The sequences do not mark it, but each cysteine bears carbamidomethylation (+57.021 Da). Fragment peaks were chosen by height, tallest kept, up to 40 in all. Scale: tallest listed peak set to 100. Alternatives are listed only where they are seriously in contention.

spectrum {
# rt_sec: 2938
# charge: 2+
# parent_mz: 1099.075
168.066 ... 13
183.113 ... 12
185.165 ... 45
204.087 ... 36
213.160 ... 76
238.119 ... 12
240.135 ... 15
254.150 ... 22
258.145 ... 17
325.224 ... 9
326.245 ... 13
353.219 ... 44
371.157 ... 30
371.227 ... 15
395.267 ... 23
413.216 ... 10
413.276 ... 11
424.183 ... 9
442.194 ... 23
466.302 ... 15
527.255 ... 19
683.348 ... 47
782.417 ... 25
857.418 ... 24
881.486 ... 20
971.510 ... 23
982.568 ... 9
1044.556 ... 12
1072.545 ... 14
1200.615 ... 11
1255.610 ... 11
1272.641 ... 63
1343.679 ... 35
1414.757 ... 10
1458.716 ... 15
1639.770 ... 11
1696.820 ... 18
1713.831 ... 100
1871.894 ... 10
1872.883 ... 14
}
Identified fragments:
  185.165 a2
  213.160 b2
  258.145 y2-H2O
  326.245 b3
  371.157 PSAD internal
  395.267 b4-H2O
  413.216 y3
  413.276 b4
  442.194 PSADA internal
  466.302 b5-H2O
  527.255 y4
  683.348 y6
  782.417 y7
  857.418 y16++
  881.486 y8
  1044.556 y9
  1255.610 y11-NH3
  1272.641 y11
  1343.679 y12
  1458.716 y13
  1713.831 y16
  1871.894 y18
  1872.883 y18 isotope
Possible identities:
#1 VIISAPSADAPMYVVGVNHEK | fairly confident, 95%
Mods: none; Molecular formula: C98H157N25O30S; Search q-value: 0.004; Neutral mass: 2196.135 Da

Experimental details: Proteins were subjected to digestion with trypsin. Peptides were fragmented with HCD.